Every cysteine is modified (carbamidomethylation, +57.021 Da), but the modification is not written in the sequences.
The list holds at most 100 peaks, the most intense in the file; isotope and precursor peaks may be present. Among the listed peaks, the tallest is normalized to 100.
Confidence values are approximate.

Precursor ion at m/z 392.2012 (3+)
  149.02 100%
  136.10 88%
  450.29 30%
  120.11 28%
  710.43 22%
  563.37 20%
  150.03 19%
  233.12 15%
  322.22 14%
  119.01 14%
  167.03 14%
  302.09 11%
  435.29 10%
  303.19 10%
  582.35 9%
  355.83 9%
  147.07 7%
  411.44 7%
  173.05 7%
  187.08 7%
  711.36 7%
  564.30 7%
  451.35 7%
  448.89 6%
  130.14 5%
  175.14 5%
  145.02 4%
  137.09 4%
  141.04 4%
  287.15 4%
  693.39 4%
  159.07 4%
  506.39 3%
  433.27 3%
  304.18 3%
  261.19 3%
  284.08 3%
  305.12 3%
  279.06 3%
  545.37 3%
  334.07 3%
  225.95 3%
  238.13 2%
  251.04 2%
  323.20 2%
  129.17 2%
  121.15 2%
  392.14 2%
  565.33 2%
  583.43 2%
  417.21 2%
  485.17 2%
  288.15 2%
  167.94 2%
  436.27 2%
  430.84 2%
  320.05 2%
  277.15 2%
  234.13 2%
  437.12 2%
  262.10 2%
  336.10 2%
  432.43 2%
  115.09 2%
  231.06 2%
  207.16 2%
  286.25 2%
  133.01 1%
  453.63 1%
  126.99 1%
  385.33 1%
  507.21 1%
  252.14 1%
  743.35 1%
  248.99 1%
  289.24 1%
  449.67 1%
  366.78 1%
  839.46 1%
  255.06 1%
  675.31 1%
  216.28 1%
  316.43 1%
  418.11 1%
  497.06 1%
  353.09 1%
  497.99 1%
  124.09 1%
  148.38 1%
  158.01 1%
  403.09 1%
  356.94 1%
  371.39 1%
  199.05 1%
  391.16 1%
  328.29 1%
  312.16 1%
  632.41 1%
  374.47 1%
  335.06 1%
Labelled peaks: y1 147.07, y2 303.19, y3 450.29, y4 563.37, y5 710.43, y5++ 355.83, y7++ 448.89, b2 279.06, b4++ 233.12, y3-NH3 433.27, y5-NH3 693.39, a2 251.04, immonium F 120.11, immonium Y 136.10, y3 isotope 451.35, y4 isotope 564.30, y5 isotope 711.36
Candidates, best first:
  YDGEFIFRK | almost certain, 99%
Calculated mass: 1173.5819 Da | Intensity explained: 43% | Bonds covered: 6 of 8

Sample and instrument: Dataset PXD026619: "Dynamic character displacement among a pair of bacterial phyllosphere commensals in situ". Organisms in this study: Rhizobium sp. Leaf68 and Sphingomonas sp. Leaf257. Digest: trypsin. The instrument in this experiment was Orbitrap Fusion; ions were fragmented by HCD. Fragment m/z values are accurate only to about 0.5.